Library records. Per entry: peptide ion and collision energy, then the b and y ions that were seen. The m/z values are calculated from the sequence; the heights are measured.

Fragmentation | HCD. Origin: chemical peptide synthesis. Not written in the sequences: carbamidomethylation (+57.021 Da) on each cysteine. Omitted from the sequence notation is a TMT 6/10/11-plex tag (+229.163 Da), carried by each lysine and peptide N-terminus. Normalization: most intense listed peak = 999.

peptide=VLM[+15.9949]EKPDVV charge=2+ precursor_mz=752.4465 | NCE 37
329.24  999 b1
644.37  823 b7++
442.32  470 b2
786.49  235 y5
538.33  206 b5++
915.53  147 y6
429.23  88 y4
693.91  88 b8++
718.40  88 b4
589.36  59 b3
1175.65  59 y8
1062.57  29 y7

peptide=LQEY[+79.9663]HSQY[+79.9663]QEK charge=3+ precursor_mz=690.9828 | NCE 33
490.73  999 b5++
376.28  869 y1
876.41  839 y4
719.79  779 b8++
633.38  759 y3
505.32  739 y2
534.24  739 b6++
598.27  689 b7++
600.36  519 b3
980.44  500 b5
843.39  440 b4
1091.50  420 y6
546.25  390 y6++
736.30  350 y8++
848.34  350 b10++
614.78  270 y7++
783.82  230 b9++
343.25  200 b1
471.31  160 b2
1004.47  160 y5
502.74  150 y5++

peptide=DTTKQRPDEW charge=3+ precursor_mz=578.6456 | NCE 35
695.37  999 y9++
452.78  687 b4++
345.20  562 b1
546.22  312 y4
594.86  312 b6++
205.10  250 y1
446.24  125 b2
644.85  125 y8++
700.90  125 b8++
765.42  125 b9++
547.29  62 b3
594.32  62 y7++

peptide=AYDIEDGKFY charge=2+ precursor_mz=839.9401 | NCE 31
579.30  999 b3
743.43  916 y4
936.45  916 b6
1100.58  500 y7
301.21  416 b1
675.87  416 b8++
749.40  333 b9++
821.42  250 b5
858.46  250 y5
987.50  250 y6
1378.67  250 y9
464.27  166 b2
692.38  166 b4
1215.61  166 y8

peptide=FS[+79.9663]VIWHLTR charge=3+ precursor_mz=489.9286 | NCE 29
526.31  999 y4
356.70  749 y5++
263.66  719 y4++
389.25  719 y3
712.39  579 y5
756.39  280 b4
276.17  170 y2
413.24  140 y6++
540.27  100 b6++
175.12  90 y1
377.24  90 b1
643.31  90 b3
544.24  60 b2
462.77  50 y7++
942.47  50 b5
825.47  30 y6